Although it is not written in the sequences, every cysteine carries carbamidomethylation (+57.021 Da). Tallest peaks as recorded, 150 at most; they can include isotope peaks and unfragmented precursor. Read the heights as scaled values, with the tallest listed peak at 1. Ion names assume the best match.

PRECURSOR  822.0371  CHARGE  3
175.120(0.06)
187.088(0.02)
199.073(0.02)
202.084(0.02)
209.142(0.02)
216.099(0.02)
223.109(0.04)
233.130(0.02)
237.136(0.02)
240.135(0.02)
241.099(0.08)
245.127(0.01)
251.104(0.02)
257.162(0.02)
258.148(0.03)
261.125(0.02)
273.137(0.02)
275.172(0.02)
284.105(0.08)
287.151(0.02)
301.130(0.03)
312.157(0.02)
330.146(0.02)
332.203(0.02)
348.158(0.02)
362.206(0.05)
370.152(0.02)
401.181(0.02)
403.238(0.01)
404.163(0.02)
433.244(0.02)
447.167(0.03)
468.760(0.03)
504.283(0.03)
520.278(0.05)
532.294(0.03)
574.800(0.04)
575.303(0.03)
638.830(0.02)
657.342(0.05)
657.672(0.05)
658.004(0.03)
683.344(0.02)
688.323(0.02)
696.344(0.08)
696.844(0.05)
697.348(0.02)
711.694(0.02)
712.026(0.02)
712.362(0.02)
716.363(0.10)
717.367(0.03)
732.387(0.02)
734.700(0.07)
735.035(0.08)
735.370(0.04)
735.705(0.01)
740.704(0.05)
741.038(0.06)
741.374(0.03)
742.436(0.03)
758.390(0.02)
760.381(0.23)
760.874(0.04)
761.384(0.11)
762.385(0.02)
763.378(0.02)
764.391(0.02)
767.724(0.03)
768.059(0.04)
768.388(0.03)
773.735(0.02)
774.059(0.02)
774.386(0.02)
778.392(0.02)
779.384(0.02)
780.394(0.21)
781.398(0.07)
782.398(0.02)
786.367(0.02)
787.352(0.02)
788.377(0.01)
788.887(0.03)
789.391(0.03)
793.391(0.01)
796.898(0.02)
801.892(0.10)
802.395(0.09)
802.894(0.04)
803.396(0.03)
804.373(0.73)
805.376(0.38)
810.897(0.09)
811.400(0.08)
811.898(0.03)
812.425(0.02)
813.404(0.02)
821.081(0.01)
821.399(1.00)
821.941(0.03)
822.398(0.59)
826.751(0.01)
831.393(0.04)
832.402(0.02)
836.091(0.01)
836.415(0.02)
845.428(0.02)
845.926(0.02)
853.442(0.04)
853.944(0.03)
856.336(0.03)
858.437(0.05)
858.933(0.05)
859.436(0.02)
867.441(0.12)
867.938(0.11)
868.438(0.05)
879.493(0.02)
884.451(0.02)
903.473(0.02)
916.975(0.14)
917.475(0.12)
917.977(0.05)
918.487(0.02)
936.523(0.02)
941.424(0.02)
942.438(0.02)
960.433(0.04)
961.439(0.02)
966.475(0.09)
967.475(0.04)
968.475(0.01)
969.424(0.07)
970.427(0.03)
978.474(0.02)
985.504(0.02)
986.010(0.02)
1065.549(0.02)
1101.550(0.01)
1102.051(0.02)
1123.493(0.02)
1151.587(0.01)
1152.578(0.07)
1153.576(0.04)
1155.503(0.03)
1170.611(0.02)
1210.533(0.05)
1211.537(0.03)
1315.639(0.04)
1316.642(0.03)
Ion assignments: 275.172 [y2 +QK], 403.238 [y4 +AG], 504.283 [y5 +T], 716.363 [y7 +PD], 831.393 [y8 +D], 960.433 [y9 +E], 1123.493 [y10 +Y], 1210.533 [y11 +S], 856.336 [b9], 969.424 [b10 +I], 1155.503 [b11 +W], 257.162 [y2-H2O], 258.148 [y2-NH3], 941.424 [a10], 717.367 [y7 iso1], 832.402 [y8 iso1], 961.439 [y9 iso1], 970.427 [b10 iso1], 1211.537 [y11 iso1]
Putative peptide: LPDDN(+0.98)GEGGIWVSYEDPDTAGQK
Match probability: 80%
Neutral mass: 2463.089 Da

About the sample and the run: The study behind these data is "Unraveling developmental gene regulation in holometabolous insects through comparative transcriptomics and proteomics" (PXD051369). The sample originates from Bombyx mori. Experimental condition: material: whole animal; time: egg, freshly laid (white); stage: egg. Peptides were generated by digestion with trypsin. The instrument in this experiment was Orbitrap Exploris 480; ions were fragmented by HCD.